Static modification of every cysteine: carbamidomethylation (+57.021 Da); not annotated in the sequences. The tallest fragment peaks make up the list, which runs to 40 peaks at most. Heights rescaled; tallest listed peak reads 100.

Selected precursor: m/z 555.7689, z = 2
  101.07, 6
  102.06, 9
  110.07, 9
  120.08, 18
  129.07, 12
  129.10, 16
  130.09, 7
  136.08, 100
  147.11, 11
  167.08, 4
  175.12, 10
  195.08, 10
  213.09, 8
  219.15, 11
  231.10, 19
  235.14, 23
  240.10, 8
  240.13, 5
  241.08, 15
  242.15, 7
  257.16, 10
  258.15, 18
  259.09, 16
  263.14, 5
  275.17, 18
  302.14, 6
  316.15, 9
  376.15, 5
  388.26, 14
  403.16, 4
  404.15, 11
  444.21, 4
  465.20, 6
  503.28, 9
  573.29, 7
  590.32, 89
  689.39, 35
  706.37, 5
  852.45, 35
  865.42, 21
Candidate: EQ(deam)YVSDIQK, strong
Modifications: deamidation on Q2; Calculated mass: 1109.5241 Da; Precursor mass error: -0.7 ppm; Matched intensity: 79%
Interpreted peaks:
  101.07, 6 (imm Q)
  102.06, 9 (a1)
  110.07, 9 (none)
  120.08, 18 (none)
  129.07, 12 (none)
  129.10, 16 (y1-H2O)
  130.09, 7 (y1-NH3)
  136.08, 100 (imm Y)
  147.11, 11 (y1)
  167.08, 4 (none)
  175.12, 10 (none)
  195.08, 10 (none)
  213.09, 8 (none)
  219.15, 11 (none)
  231.10, 19 (a2)
  235.14, 23 (internal YV-CO)
  240.10, 8 (none)
  240.13, 5 (none)
  241.08, 15 (b2-H2O)
  242.15, 7 (internal IQ)
  257.16, 10 (y2-H2O)
  258.15, 18 (y2-NH3)
  259.09, 16 (b2)
  263.14, 5 (internal YV)
  275.17, 18 (y2)
  302.14, 6 (internal VSD)
  316.15, 9 (internal SDI)
  376.15, 5 (none)
  388.26, 14 (y3)
  403.16, 4 (none)
  404.15, 11 (b3-H2O)
  444.21, 4 (internal SDIQ)
  465.20, 6 (internal YVSD)
  503.28, 9 (y4)
  573.29, 7 (y5-NH3)
  590.32, 89 (y5)
  689.39, 35 (y6)
  706.37, 5 (none)
  852.45, 35 (y7)
  865.42, 21 (none)

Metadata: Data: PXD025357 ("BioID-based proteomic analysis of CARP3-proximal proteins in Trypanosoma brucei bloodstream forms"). Derived from Trypanosoma brucei. Recorded for this sample: material: cells; time: bloodstream form. Digestion was done with trypsin. The mass spectrometer used for acquisition was Q Exactive. The software merged each recognised isotope cluster into one peak at charge 1.